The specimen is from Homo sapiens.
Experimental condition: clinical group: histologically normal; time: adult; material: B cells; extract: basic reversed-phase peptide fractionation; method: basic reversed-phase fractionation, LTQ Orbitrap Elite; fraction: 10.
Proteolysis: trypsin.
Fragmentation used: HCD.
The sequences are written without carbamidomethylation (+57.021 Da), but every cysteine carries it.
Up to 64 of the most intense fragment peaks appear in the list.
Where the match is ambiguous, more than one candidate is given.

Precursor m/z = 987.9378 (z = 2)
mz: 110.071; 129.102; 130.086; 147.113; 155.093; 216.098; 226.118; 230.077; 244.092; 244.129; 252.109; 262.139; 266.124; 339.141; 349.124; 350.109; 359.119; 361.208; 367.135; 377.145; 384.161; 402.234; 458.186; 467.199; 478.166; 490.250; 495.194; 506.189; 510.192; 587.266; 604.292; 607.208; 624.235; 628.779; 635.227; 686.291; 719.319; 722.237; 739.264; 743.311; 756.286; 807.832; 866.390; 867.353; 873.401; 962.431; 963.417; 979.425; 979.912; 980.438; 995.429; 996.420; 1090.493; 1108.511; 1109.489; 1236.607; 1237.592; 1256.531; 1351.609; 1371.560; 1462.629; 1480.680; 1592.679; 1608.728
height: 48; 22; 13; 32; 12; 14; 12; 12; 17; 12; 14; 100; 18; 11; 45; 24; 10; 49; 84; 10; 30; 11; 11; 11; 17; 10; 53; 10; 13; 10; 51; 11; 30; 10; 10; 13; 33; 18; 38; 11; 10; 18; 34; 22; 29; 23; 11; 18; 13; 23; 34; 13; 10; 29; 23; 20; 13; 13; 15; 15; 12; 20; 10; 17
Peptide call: NN[+0.9840]HQEDKIEFDNEVDK (favoured, 75%); N[+0.9840]NHQEDKIEFDNEVDK (outside chance, 20%)
Ion assignments (top candidate): immonium H (110.071); y1-H2O (129.102); y1-NH3 (130.086); y1 (147.113); int NE-CO (216.098); b2 (230.077); int NE (244.092); y2-H2O (244.129); y2 (262.139); int HQ (266.124); a3 (339.141); b3-H2O (349.124); b3-NH3 (350.109); int DNE (359.119); y3 (361.208); b3 (367.135); int FDN (377.145); int DNEV (458.186); a4 (467.199); b4-NH3 (478.166); y4 (490.250); b4 (495.194); int EFDN (506.189); int N[+0.9840]HQE (510.192); y5-NH3 (587.266); y5 (604.292); b5-NH3 (607.208); b5 (624.235); b10++ (628.779); b11++ (686.291); y6 (719.319); b6-NH3 (722.237); b6 (739.264); b12++ (743.311); b13++ (807.832); y7 (866.390); b7 (867.353); y14++ (873.401); b8-H2O (962.431); b8-NH3 (963.417); prec-NH3++ (979.425); b8 (980.438); y8 (995.429); y9-H2O (1090.493); y9 (1108.511); b9 (1109.489); y10 (1236.607); y12 (1480.680); y13 (1608.728)